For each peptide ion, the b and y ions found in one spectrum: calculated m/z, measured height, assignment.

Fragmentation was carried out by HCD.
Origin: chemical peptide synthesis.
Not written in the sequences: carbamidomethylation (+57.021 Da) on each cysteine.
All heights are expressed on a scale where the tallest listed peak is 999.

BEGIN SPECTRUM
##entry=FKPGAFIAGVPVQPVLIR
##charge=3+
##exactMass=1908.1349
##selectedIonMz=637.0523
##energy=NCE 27
       m/z       相対強度         帰属
   597.408        999         y5
   921.588        969         y8
   461.298        939      y8^2+
   988.561        599        b10
   725.467        410         y6
   889.493        360         b9
   824.535        120         y7
   299.208        110      y5^2+
   276.171        100         b2
  1184.683         70        b12
   761.434         60         b7
   817.493         60     y16^2+
   175.119         50         y1
   500.355         50         y4
   543.311         50     b11^2+
   832.472         50         b8
   401.287         40         y3
   648.350         40         b6
  1077.678         40        y10
   288.203         30         y2
   363.237         30      y6^2+
   445.250         30      b9^2+
   494.784         30     b10^2+
  1312.741         30        b13
   510.832         20      y9^2+
   592.845         20     b12^2+
  1020.656         20         y9
  1148.715         20        y11
   501.282         10         b5
END SPECTRUM

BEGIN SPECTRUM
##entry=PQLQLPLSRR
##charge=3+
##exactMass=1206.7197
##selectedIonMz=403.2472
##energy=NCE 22
       m/z       相対強度         帰属
   491.811        999      y8^2+
   555.841        639      y9^2+
   226.119        190         b2
   435.269        130      y7^2+
   314.698         40      y5^2+
   339.203         40         b3
   371.240         40      y6^2+
   467.261         30         b4
   175.119         20         y1
   418.252         20         y3
   580.345         20         b5
   628.389         20         y5
   517.311         10      b9^2+
END SPECTRUM

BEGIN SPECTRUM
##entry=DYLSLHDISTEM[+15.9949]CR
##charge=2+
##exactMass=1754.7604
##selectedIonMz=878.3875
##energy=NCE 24
       m/z       相対強度         帰属
  1164.477        999         y9
   820.874        869     y13^2+
  1027.418        869         y8
   799.307        719         y6
   582.742        669      y9^2+
   682.800        639     y11^2+
   739.342        509     y12^2+
   729.357        490         b6
   844.384        480         b7
   912.391        480         y7
   957.468        430         b8
   279.098        370         b2
   479.214        350         b4
   639.284        310     y10^2+
   392.182        230         b3
  1364.593        230        y11
   712.275        190         y5
   482.185        160         y3
  1277.561        140        y10
  1044.500        130         b9
  1274.590        110        b11
   611.228        100         y4
   592.298         90         b5
   175.119         70         y1
   335.150         60         y2
  1145.547         30        b10
  1421.625         30        b12
  1477.677         30        y12
  1581.656         30        b13
END SPECTRUM

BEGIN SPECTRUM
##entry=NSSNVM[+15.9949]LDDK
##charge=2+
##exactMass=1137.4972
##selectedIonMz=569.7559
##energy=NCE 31
       m/z       相対強度         帰属
   637.286        999         y5
   937.430        919         y8
   850.398        719         y7
   147.113        639         y1
   202.082        629         b2
   262.140        619         y2
   490.251        519         y4
   736.355        509         y6
   377.167        420         y3
  1024.462        250         y9
   289.114        200         b3
   469.218         70      y8^2+
   403.157         40         b4
END SPECTRUM

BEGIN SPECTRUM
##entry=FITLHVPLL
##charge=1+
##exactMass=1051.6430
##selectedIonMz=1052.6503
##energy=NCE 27
       m/z       相対強度         帰属
   711.419        999         b6
   612.350        290         b5
   921.556         40         b8
   578.366         30         y5
   342.239         20         y3
END SPECTRUM

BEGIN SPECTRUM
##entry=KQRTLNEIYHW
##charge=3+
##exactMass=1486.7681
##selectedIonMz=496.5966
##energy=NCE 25
       m/z       相対強度         帰属
   642.346        999     b10^2+
   680.344        792     y10^2+
   205.097        465         y1
   573.817        448      b9^2+
   492.285        207      b8^2+
   342.156        172         y2
   435.743        155      b7^2+
   505.219        155         y3
   616.315        121      y9^2+
  1146.627        103         b9
   618.303         86         y4
   371.222         69      b6^2+
   747.346         69         y5
   861.389         69         y6
   314.200         52      b5^2+
   983.563         52         b8
   487.740         34      y7^2+
   627.394         34         b5
   309.655         17      y4^2+
   870.479         17         b7
END SPECTRUM

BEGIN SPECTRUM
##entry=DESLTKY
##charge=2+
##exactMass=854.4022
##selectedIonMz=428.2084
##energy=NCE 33
       m/z       相対強度         帰属
   310.176        999         y2
   245.077        919         b2
   611.340        769         y5
   411.224        759         y3
   182.081        420         y1
   524.308        280         y4
   332.109        190         b3
   262.658         20      y4^2+
   546.241         20         b5
END SPECTRUM

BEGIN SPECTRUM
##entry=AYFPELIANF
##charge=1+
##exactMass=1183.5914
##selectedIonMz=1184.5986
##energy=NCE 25
       m/z       相対強度         帰属
   721.356        999         b6
   803.430        829         y7
   834.440        819         b7
   905.477        400         b8
   950.498        240         y8
   608.271        170         b5
   382.176        120         b3
  1019.520        120         b9
   577.334        100         y5
   235.108         60         b2
   280.129         50         y2
   351.166         50         y3
   464.250         50         y4
   479.229         40         b4
END SPECTRUM

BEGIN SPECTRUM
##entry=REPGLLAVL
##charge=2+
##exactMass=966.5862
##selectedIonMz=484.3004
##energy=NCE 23
       m/z       相対強度         帰属
   737.430        999         b7
   369.219        639      b7^2+
   836.499        230         b8
   666.393        220         b6
   231.170        190         y2
   418.753        190      b8^2+
   333.700        150      b6^2+
   132.102        100         y1
   553.309         80         b5
   302.207         20         y3
   286.151         10         b2
   682.450         10         y7
END SPECTRUM

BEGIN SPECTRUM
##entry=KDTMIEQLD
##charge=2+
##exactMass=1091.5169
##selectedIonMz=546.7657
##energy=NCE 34
       m/z       相対強度         帰属
   134.045        999         y1
   247.129        838         y2
   589.301        820         b5
   846.403        803         b7
   718.344        535         b6
   476.217        428         b4
   244.129        357         b2
   359.676        178      b6^2+
   345.177        107         b3
   295.154         36      b5^2+
   504.230         36         y4
   959.487         36         b8
END SPECTRUM

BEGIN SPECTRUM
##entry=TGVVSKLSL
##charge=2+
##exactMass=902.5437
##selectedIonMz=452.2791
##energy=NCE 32
       m/z       相対強度         帰属
   547.345        999         y5
   646.413        959         y6
   159.076        919         b2
   258.145        649         b3
   460.313        320         y4
   219.134        220         y2
   132.102        200         y1
   357.213        150         b4
   802.503        130         y8
   745.482        110         y7
   332.218         90         y3
   685.424         80         b7
   444.245         50         b5
   772.456         40         b8
   323.710         30      y6^2+
   572.340         20         b6
   373.245         10      y7^2+
END SPECTRUM

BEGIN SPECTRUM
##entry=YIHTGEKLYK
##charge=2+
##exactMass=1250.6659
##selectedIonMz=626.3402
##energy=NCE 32
       m/z       相対強度         帰属
   488.267        999      y8^2+
   838.467        430         y7
   975.526        370         y8
   414.214        330         b3
   147.113        260         y1
   737.419        220         y6
   310.176        210         y2
   829.420        140         b7
   415.214        100      b7^2+
   544.809        100      y9^2+
   423.260         70         y3
   553.287         70      b9^2+
   942.504         70         b8
   277.155         60         b2
   515.261         60         b4
  1105.568         60         b9
   551.355         50         y4
   701.325         50         b6
   471.756         30      b8^2+
   572.283         20         b5
   680.398         20         y5
  1088.610         20         y9
   419.737         10      y7^2+
END SPECTRUM